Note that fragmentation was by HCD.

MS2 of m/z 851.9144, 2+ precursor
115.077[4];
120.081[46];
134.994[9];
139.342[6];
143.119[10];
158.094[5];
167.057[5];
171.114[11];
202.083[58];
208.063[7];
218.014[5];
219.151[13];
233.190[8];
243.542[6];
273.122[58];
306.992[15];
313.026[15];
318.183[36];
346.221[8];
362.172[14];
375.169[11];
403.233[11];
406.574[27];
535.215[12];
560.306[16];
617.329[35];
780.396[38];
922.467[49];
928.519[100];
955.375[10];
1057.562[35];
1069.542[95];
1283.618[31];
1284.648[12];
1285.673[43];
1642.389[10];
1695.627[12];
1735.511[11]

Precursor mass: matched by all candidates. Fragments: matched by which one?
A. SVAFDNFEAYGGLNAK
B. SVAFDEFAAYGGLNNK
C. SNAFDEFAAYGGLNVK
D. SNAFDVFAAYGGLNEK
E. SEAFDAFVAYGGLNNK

Candidate D: SNAFDVFAAYGGLNEK.

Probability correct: 0.99
Peak labels:
560.306 y5
617.329 y6
780.396 y7
922.467 y9
1069.542 y10
1283.618 y12
202.083 b2
273.122 b3
535.215 b5
143.119 int(GL-28)
171.114 int(GL)
318.183 int(VFA)
362.172 int(FDV)
120.081 F immonium